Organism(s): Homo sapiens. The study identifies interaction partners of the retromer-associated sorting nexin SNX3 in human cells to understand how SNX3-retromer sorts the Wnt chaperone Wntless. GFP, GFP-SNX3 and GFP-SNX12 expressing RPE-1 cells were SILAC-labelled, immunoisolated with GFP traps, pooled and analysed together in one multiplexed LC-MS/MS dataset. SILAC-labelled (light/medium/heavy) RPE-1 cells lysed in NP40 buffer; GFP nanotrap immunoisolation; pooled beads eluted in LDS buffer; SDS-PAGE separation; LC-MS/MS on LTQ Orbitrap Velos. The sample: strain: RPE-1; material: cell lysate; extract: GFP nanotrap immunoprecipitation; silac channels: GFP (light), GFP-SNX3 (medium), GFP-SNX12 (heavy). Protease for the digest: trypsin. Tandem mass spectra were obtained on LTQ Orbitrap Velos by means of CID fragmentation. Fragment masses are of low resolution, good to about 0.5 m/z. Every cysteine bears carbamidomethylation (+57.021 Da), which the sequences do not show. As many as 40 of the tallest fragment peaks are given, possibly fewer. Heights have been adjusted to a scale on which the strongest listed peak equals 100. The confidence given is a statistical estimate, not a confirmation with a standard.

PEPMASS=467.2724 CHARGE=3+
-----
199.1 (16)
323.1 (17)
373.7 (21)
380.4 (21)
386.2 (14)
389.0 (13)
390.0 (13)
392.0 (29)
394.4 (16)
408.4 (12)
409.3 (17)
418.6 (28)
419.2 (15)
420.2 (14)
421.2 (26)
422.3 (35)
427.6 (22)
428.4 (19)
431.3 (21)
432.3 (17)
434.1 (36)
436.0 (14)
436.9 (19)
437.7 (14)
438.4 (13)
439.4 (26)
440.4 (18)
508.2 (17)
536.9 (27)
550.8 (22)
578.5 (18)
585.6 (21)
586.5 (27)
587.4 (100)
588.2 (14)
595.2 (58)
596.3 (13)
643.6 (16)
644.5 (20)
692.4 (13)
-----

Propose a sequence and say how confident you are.
LLTHNLLSSHVR[Label:13C(6)15N(4)] (99%)

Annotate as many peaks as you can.
587.4 -> y10++, 595.2 -> y5+, 536.9 -> y9++, 421.2 -> y3+, 508.2 -> y4+, 199.1 -> a2+, 692.4 -> b6+, 596.3 -> y5+ isotope

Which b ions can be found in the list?
b6.

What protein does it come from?
Multifunctional methyltransferase subunit TRM112-like protein (TRMT112, Q9UI30), residues 3 to 14.

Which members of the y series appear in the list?
y3, y4, y5, y9 and y10.